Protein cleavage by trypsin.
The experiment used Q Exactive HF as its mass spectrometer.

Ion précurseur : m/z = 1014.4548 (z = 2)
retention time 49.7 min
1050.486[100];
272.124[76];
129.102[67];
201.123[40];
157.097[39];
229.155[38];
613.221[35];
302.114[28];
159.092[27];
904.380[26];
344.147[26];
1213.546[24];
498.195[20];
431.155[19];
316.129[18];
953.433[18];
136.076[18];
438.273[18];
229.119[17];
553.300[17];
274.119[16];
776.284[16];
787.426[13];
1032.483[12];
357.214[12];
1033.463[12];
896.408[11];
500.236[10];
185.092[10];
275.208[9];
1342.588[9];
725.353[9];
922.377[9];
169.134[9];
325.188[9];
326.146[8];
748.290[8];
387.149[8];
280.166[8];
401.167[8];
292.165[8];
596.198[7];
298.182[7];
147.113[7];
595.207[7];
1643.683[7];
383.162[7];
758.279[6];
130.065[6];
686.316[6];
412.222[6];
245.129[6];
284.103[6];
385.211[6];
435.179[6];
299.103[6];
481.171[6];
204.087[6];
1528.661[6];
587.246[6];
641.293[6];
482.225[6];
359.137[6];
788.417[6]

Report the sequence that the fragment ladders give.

A neutral mass of 2026.895 Da follows from the precursor at m/z 1014.4548 with charge 2+.

From the C-terminus, the y series, with water plus one proton (19.018) as its origin:
y1 147.113: +128.095 = K
y2 275.208: +128.095 = K
y3 438.273: +163.065 = Y
y4 553.300: +115.027 = D
y6 725.353: +172.053 = a gap that may be D + G (this step gives no order)
y8 896.408: +171.055 = a gap that may be G + N (this step gives no order)
y9 953.433: +57.025 = G
y10 1050.486: +97.053 = P
y11 1213.546: +163.060 = Y
y12 1342.588: +129.042 = E
y13 1528.661: +186.073 = W
y14 1643.683: +115.022 = D
From the final y ion to the full peptide (MH+): 384.22 = residues left unassigned

b series from the N-terminal end, starting value H+ (1.007):
b(n) 157.097: +156.090 = a gap that may be R, or G + V (this step gives no order)
b(n) 272.124: +115.027 = D
b(n) 385.211: +113.087 = L/I
b(n) 500.236: +115.025 = D
b(n) 686.316: +186.080 = W

Partial sequence: <156.090>DLDWEYPG<171.055><172.053>DYKK. L = Leu or Ile.

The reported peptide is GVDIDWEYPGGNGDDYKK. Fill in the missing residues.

156.090 = GV (calculated 156.090)
171.055 = GN (calculated 171.064)
172.053 = GD (calculated 172.048)
Total: 2026.891 Da calculated, 2026.895 Da from the precursor.

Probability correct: 0.99
Assigned peaks:
129.102 → a2
136.076 → imm Y
147.113 → y1
157.097 → b2
159.092 → imm W
201.123 → int(DI-CO)
229.119 → int(DI)
272.124 → b3
274.119 → int(DW-CO)
275.208 → y2
292.165 → int(YK)
302.114 → int(DW)
316.129 → int(WE)
326.146 → int(PGGN)
344.147 → int(DID)
357.214 → a4
385.211 → b4
431.155 → int(DWE)
438.273 → y3
482.225 → b5-H2O
498.195 → int(PGGNGD)
500.236 → b5
553.300 → y4
686.316 → b6
725.353 → y6
896.408 → y8
953.433 → y9
1032.483 → y10-H2O
1033.463 → y10-NH3
1050.486 → y10
1213.546 → y11
1342.588 → y12
1528.661 → y13
1643.683 → y14